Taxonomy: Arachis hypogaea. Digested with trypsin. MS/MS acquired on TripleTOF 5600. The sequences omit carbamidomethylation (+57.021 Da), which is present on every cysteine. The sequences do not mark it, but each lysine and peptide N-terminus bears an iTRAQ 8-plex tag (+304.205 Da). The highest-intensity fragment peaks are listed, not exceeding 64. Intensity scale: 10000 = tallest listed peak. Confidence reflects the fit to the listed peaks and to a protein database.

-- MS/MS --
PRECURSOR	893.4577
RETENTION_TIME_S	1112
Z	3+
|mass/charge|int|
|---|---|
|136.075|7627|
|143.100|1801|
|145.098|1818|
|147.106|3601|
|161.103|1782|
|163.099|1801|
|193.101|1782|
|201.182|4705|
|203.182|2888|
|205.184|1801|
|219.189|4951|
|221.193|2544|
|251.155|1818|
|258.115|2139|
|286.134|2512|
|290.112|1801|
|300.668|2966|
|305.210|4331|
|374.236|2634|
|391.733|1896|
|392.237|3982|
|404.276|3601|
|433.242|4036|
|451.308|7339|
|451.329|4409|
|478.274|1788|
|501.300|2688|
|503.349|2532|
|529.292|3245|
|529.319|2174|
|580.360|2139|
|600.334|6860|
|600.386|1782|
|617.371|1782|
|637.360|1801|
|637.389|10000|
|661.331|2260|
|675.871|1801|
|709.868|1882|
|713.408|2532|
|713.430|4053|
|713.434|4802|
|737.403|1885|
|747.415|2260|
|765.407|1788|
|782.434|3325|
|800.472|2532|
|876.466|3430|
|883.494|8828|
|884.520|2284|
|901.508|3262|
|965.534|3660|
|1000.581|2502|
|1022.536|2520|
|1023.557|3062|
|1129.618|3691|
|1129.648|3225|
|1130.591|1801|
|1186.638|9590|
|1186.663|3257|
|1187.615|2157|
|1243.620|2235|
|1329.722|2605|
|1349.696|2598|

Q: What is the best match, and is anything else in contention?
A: SHALSTVEGYSGYGAEQGEK (prob. 99%)

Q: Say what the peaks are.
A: 637.389 -> y3 | 1186.638 -> b9 | 883.494 -> b6-H2O | 136.075 -> Y immonium | 600.334 -> b3 | 305.210 -> whole tag | 713.430 -> b4 | 392.237 -> b1 | 1129.618 -> b8 | 965.534 -> y6 | 876.466 -> y5-H2O | 782.434 -> b5-H2O | 901.508 -> b6 | 300.668 -> b3++ | 501.300 -> a2 | 1349.696 -> b10 | 800.472 -> b5 | 1022.536 -> y7 | 1000.581 -> b7 | 580.360 -> y2 | 391.733 -> b5-H2O++ | 709.868 -> b11-H2O++